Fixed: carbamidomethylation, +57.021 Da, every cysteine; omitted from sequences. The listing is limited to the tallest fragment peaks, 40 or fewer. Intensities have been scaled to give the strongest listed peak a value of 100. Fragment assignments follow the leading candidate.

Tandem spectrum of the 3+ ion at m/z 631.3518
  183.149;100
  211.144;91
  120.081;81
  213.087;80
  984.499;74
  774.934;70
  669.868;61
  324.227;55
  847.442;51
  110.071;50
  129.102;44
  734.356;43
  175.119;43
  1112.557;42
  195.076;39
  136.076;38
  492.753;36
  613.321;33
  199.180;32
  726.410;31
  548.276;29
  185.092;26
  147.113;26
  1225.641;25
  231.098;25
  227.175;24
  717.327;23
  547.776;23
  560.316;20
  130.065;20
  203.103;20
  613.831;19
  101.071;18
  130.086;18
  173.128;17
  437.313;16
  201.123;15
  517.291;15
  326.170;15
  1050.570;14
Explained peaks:
- 175.119: y(1) +R
- 734.356: y(5)
- 847.442: y(6) +L
- 984.499: y(7) +H
- 492.753: y(7)++
- 1112.557: y(8) +Q
- 1225.641: y(9) +L
- 613.321: y(9)++
- 669.868: y(10)++ +L
- 726.410: y(11)++ +L
- 774.934: y(12)++ +P
- 231.098: b(2) +ET
- 717.327: y(5)-NH3
- 213.087: b(2)-H2O
- 326.170: b(3)-H2O
- 203.103: a(2)
- 183.149: internal-LP-CO
- 199.180: internal-LL-CO
- 211.144: internal-LP
- 227.175: internal-LL
- 324.227: internal-LPL
- 437.313: internal-LPLL
- 101.071: Imm-Q
- 110.071: Imm-H
Best match: ETLPLLLQHLW[Dioxidation]QVNR (unlikely, 30%)
Neutral mass: 1891.034 Da

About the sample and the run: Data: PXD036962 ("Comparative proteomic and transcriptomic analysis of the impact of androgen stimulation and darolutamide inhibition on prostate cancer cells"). The sample analysed here came from Homo sapiens. Protein digestion was performed with trypsin. Instrument: Q Exactive Plus (fragmentation by HCD).